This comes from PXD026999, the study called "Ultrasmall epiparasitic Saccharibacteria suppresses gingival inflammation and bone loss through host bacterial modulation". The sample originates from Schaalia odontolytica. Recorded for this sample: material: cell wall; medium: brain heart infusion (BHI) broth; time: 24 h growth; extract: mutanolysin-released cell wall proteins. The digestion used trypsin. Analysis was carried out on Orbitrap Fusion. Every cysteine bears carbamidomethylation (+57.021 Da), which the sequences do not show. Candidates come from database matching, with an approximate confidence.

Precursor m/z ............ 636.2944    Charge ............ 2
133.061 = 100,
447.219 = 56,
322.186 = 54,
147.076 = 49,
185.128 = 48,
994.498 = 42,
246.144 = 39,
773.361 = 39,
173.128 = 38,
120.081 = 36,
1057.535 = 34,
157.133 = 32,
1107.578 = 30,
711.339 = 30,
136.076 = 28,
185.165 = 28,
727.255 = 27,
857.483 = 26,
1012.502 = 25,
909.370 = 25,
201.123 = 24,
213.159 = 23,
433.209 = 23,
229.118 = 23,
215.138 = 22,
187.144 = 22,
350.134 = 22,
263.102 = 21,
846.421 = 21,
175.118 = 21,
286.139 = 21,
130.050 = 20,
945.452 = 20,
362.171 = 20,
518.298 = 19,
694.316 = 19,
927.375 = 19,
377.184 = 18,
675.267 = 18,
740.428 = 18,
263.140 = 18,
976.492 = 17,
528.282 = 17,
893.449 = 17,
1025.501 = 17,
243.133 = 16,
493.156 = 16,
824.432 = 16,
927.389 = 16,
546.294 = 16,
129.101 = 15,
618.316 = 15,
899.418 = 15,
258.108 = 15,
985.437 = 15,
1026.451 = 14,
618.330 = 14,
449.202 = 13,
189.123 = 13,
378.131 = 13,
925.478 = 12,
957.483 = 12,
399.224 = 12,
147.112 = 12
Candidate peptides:
  SLDDFDYAVIN [leaning, 70%]
Interpreted peaks: imm(F) (120.081) | y1 (133.061) | imm(Y) (136.076) | a2 (173.128) | b2 (201.123) | y2-NH3 (229.118) | y2 (246.144) | DYA internal (350.134) | DDF internal (378.131) | y4-NH3 (399.224) | DYAV internal (449.202) | DDFD internal (493.156) | b6-H2O (675.267) | b8-H2O (909.370) | b8 (927.375) | b9 (1026.451)